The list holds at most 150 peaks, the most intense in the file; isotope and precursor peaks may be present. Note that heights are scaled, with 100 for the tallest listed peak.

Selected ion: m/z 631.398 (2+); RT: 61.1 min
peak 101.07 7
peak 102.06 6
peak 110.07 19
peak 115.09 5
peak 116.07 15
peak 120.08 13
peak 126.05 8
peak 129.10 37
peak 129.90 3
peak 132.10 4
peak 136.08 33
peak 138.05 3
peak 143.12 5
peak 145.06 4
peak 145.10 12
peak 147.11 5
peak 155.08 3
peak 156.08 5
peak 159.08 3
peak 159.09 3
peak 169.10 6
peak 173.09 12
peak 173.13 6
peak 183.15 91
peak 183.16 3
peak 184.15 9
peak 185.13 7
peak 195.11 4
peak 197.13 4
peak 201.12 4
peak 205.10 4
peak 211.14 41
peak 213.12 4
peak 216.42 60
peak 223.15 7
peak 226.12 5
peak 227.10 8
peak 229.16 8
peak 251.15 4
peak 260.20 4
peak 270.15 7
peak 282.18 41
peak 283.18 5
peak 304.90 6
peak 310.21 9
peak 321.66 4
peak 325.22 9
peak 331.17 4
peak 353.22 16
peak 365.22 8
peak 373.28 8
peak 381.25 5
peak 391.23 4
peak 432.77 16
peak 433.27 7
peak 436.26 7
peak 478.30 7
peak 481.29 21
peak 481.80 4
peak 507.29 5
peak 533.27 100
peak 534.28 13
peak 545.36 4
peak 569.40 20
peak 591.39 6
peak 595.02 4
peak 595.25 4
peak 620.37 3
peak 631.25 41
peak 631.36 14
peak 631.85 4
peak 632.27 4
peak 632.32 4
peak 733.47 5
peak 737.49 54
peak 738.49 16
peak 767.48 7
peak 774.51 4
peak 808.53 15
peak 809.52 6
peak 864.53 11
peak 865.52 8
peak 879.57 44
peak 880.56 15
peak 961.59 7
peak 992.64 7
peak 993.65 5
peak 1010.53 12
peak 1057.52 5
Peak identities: y7+ = 737.49, y9+ = 879.57, internal API = 282.18, y1-H2O+ = 129.10, y5+ = 569.40, y7+ isotope = 738.49, internal APIA = 353.22, y8+ = 808.53, a2+ = 145.10, b2+ = 173.09, b4-H2O+ = 365.22, y3+ = 373.28, b3+ = 270.15, internal PAPVL = 478.30, y10+ = 992.64, b5-H2O+ = 436.26, internal PAPVLL = 591.39, internal APVL = 381.25, internal API isotope = 283.18, b6-H2O+ = 507.29, y10+ isotope = 993.65, y1+ = 147.11, y11++ = 545.36, y2+ = 260.20, b2-H2O+ = 155.08
Possible identities: {"TAPIAAPAPVLLK": "near certain, 99%"}
Share of listed intensity explained: 31%; Bond coverage: 9 of 12; Neutral mass: 1260.781 Da; Order not shown by the fragments: T1-A2, P7-A8, P9-V10

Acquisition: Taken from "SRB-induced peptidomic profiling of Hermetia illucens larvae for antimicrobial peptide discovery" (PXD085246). organism=Hermetia illucens. Experimental condition: material: whole larvae; time: fifth-instar larvae, 24 h after challenge; treatment: untreated control; extract: 8 M urea lysate, ultrafiltration filtrate (peptides). Which protease was used? None; the peptides were measured undigested. The mass spectrometer used was Q Exactive HF-X, with HCD as the fragmentation method.